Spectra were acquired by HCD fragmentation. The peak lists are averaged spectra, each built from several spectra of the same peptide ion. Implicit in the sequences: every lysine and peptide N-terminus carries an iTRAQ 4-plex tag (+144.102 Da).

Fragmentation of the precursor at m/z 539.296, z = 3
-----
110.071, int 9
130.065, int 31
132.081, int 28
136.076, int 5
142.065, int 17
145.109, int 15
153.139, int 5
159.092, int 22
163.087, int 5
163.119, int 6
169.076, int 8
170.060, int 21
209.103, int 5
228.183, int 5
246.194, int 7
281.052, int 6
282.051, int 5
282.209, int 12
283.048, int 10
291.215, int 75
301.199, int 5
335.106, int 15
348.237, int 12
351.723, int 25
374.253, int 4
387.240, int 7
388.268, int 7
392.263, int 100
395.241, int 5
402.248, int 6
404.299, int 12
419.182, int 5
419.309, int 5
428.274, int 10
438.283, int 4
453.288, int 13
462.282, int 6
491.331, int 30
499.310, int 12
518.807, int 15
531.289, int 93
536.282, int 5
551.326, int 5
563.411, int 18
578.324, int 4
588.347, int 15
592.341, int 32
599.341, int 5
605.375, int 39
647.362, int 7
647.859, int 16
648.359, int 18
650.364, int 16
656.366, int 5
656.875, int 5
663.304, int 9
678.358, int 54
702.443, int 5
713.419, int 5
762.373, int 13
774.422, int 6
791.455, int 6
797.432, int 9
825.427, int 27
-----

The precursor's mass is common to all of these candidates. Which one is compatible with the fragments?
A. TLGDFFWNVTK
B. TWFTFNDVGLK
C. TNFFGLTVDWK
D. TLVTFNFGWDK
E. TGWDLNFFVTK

TLGDFFWNVTK, option A.

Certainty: 99%
Interpreted peaks:
| m/z | ion |
|---|---|
| 145.109 | tag ion |
| 159.092 | imm. W |
| 291.215 | y1 |
| 374.253 | y2-H2O |
| 388.268 | a3 |
| 392.263 | y2 |
| 491.331 | y3 |
| 531.289 | b4 |
| 588.347 | y4-NH3 |
| 605.375 | y4 |
| 650.364 | a5 |
| 678.358 | b5 |
| 774.422 | y5-NH3 |
| 791.455 | y5 |
| 797.432 | a6 |
| 825.427 | b6 |